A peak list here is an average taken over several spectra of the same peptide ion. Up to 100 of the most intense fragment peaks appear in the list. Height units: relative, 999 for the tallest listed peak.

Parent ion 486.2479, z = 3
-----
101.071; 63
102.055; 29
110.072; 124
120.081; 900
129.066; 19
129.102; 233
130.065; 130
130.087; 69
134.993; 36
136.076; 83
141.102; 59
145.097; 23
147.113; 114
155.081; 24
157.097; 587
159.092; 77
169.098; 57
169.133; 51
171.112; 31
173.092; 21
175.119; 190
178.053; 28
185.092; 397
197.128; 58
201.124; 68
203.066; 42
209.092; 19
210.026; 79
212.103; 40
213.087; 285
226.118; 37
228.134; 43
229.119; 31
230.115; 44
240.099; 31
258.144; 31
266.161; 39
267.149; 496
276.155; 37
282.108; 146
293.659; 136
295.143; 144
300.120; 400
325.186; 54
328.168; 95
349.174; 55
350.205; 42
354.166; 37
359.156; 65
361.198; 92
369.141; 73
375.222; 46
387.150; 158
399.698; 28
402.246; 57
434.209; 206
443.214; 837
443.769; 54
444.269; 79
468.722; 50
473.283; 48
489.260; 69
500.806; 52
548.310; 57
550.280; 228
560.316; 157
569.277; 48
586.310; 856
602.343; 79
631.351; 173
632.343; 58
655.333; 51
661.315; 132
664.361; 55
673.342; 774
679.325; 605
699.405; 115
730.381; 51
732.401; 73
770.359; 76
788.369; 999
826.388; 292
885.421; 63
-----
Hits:
1. HKDGTWTASANLR | very likely, 90%
PTMs: none
Molecular formula: C62H97N21O20
Monoisotopic mass: 1455.7219 Da
Bond coverage: 7 of 12
Residues the ladder does not order: H1-K2, D3-W6, N11-L12
Peak identities: 175.119 = y(1); 402.246 = y(3); 473.283 = y(4); 560.316 = y(5); 631.351 = y(6); 732.401 = y(7); 266.161 = b(2); 826.388 = b(7); 354.166 = b(6)-H2O(2+); 110.072 = immonium H; 159.092 = immonium W; 632.343 = y(6) M+1

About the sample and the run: Organism: Escherichia coli. Frag. method: HCD.